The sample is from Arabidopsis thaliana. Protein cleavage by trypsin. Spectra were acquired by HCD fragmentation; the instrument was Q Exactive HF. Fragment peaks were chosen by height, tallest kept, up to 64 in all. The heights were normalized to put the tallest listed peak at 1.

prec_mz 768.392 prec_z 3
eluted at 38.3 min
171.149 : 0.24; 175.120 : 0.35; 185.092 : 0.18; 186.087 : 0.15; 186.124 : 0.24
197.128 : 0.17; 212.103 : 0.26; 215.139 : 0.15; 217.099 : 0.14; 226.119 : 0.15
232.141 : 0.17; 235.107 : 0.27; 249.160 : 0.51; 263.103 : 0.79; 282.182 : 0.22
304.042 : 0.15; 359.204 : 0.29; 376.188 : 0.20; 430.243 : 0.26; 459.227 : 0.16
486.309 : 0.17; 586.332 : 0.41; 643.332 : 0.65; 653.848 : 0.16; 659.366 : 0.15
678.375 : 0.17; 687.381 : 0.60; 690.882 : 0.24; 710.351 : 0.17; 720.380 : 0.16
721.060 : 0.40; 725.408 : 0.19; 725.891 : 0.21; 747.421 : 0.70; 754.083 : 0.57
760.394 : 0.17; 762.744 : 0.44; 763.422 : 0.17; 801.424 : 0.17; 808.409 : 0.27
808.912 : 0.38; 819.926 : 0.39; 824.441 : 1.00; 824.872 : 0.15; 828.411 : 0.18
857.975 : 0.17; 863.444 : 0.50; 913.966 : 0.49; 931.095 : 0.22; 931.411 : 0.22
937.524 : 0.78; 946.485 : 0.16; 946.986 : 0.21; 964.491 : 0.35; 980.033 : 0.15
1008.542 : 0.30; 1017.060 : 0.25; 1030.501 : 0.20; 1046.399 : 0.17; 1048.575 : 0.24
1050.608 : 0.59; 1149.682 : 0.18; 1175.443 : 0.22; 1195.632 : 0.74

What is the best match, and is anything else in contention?
FDLTTSTSGDEVILHTGVAPSR, 99%

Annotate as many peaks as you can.
175.120 -> y1, 359.204 -> y3, 430.243 -> y4, 586.332 -> y6, 687.381 -> y7, 824.441 -> y8, 937.524 -> y9, 1050.608 -> y10, 1149.682 -> y11, 725.891 -> y14++, 819.926 -> y16++, 863.444 -> y17++, 913.966 -> y18++, 964.491 -> y19++, 643.332 -> y19+++, 263.103 -> b2, 376.188 -> b3, 760.394 -> y15-H2O++, 459.227 -> b4-H2O, 235.107 -> a2, 185.092 -> internal-PS, 197.128 -> internal-LT-H2O, 215.139 -> internal-LT